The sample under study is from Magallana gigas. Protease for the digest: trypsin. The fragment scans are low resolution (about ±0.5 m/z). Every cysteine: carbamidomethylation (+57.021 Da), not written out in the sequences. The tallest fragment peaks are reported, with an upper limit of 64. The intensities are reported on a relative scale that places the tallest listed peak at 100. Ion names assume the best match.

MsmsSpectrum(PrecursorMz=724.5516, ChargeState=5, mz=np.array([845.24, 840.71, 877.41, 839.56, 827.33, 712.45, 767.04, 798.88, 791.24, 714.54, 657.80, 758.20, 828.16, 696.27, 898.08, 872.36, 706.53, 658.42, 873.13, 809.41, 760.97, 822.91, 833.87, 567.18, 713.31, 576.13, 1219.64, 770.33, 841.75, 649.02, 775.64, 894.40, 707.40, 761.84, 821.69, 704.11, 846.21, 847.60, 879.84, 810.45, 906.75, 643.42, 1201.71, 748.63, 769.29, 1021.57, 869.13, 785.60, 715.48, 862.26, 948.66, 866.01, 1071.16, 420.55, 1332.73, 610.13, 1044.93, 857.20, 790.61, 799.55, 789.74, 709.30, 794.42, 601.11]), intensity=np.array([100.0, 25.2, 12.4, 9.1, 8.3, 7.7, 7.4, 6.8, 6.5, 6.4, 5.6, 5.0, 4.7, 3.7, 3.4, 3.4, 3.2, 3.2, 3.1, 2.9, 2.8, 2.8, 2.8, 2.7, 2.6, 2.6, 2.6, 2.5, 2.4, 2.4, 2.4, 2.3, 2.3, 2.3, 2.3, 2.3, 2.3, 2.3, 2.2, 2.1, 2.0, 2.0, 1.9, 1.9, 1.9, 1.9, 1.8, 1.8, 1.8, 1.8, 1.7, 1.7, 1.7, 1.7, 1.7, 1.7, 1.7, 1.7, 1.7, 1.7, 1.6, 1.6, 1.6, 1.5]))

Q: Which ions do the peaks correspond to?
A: y5 567.18, y6 +E 696.27, y7 +L 809.41, b7-NH3 or b22-H2O³⁺ 845.24

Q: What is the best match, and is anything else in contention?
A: LEANYDREEEAGTPVHIVNWLNQMLEGEHPK, 98%

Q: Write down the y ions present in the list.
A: y5, y6 and y7.

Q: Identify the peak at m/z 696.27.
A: The ion observed at m/z 696.27 is y6. It represents the last 6 residues (EGEHPK), charge 1+.

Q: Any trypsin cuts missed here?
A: 1 left uncut: after R7.